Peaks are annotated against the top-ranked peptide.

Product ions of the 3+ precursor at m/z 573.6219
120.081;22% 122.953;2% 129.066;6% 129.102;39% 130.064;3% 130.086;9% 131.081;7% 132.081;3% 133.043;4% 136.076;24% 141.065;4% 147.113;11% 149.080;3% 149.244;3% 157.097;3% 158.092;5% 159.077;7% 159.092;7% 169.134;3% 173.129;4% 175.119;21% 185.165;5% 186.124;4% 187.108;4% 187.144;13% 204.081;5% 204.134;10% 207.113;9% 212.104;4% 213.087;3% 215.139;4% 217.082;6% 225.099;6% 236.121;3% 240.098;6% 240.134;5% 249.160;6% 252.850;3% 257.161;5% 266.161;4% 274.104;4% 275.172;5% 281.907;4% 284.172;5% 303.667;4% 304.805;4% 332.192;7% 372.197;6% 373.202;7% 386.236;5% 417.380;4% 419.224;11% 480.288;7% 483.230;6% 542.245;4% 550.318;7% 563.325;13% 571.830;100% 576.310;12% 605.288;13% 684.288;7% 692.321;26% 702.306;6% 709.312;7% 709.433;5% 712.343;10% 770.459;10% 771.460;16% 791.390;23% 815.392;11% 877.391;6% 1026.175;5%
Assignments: 147.113 y1; 204.134 y2; 275.172 y3; 332.192 y4; 419.224 y5; 605.288 y7; 692.321 y8; 791.390 y9; 702.306 b6; 815.392 b7; 129.102 y1-H2O; 130.086 y1-NH3; 186.124 y2-H2O; 187.108 y2-NH3; 257.161 y3-H2O; 217.082 a2; 274.104 internal SGE
Potential peptides:
- DEKNQSIIVSGESGAGK	99%
Modified residues: none
Elemental formula: C70H119N21O29
Calculated mass: 1717.8483 Da
Bond coverage: 10 of 16
Protein match: Unconventional myosin-Vb (Myo5b, P21271)
Residues: 153-169
Observed mass: 1717.844 Da

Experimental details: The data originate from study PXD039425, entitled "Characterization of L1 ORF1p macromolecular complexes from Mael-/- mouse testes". Source species: Mus musculus. Sample conditions: strain: C57BL/6; material: testis extract; genotype: Mael knockout; time: 3 months of age; treatment: anti-ORF1p immunoprecipitation; rnase treatment: RNase A, T1 and I. The protein sample was treated with trypsin for digestion. Spectra were acquired by HCD fragmentation; the instrument was Q Exactive.